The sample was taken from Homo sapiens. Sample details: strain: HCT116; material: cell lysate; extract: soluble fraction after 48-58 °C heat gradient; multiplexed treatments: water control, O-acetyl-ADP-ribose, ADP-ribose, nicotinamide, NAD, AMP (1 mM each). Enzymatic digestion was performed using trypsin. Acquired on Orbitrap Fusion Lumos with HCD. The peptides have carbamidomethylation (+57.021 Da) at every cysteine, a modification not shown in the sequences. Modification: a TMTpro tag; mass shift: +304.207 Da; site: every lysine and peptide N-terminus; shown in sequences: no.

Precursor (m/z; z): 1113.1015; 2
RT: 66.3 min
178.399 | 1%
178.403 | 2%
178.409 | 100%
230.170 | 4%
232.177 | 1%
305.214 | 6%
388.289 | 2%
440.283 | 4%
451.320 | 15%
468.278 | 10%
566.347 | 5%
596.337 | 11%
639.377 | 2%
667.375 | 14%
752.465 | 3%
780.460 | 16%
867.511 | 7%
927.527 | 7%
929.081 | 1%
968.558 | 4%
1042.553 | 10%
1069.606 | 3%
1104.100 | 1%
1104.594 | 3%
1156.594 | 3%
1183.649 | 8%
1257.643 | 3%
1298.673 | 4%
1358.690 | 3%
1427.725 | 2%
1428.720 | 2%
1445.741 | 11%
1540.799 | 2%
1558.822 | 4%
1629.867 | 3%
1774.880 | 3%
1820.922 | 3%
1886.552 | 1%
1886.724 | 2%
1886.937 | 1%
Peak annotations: 451.320 [y1 +K]; 566.347 [y2 +D]; 867.511 [y5 +SLT]; 968.558 [y6 +T]; 1069.606 [y7 +T]; 1183.649 [y8 +N]; 1298.673 [y9 +D]; 1629.867 [y12 +AIF]; 468.278 [b1 +Y]; 596.337 [b2 +Q]; 667.375 [b3 +A]; 780.460 [b4 +I]; 927.527 [b5 +F]; 1042.553 [b6 +D]; 1156.594 [b7 +N]; 1257.643 [b8 +T]; 1358.690 [b9 +T]; 1558.822 [b11 +SL]; 1774.880 [b13 +TD]; 1427.725 [b10-18]; 1540.799 [b11-18]; 440.283 [a1]; 639.377 [a3]; 752.465 [a4]; 1104.100 [precursor-18^2+]; 1104.594 [precursor-17^2+]; 305.214 [cleaved tag]; 1428.720 [b10-18 M+1]
Candidate sequences:
#1 YQAIFDNTTSLTDK (confidence 99%)
Modified residues: only the fixed ones | Elemental formula: C87[13C]14H159N19[15N]4O32 | Calculated mass: 2224.1873 Da | Explained intensity: 55% | Bond coverage: 12 of 13 | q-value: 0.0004 | Taxon: Homo sapiens | Observed mass: 2224.188 Da